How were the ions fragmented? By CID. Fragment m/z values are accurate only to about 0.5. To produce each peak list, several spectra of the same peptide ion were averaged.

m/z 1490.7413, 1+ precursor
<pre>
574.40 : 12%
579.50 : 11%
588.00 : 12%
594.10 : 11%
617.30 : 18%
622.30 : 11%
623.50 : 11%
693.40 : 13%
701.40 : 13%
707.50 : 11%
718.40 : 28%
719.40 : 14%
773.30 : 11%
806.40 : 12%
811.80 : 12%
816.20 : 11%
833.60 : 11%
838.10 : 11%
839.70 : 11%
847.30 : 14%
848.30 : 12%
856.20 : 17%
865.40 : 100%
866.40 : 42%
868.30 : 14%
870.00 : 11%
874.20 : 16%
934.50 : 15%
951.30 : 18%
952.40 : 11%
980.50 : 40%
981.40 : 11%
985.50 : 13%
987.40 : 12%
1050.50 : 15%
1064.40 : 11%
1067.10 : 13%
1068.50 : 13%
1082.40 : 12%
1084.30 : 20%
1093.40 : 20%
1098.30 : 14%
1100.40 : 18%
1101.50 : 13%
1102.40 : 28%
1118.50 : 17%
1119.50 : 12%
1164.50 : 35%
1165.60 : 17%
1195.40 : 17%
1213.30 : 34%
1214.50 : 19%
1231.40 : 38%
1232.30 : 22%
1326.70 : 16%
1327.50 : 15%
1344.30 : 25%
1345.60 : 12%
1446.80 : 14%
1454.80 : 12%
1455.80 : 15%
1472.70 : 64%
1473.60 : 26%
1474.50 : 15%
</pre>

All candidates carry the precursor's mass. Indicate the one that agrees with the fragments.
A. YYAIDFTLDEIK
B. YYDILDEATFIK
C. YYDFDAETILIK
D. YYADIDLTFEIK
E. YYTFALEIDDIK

A, that is, YYAIDFTLDEIK. In terms of matched b and y ions, the counts are 13 for A, 6 for B, 5 for C, 7 for D and 4 for E.

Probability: 0.99
Interpreted peaks: y5 at 617.30, y6 at 718.40, y6 isotope at 719.40, b6 at 773.30, y7-H2O at 847.30, b7-H2O at 856.20, y7 at 865.40, y7 isotope at 866.40, b7 at 874.20, y8 at 980.50, y8 isotope at 981.40, b8 at 987.40, b9-H2O at 1084.30, y9 at 1093.40, b9 at 1102.40, y10 at 1164.50, y10 isotope at 1165.60, b10-H2O at 1213.30, b10-H2O isotope at 1214.50, b10 at 1231.40, b10 isotope at 1232.30, precursor-H2O at 1472.70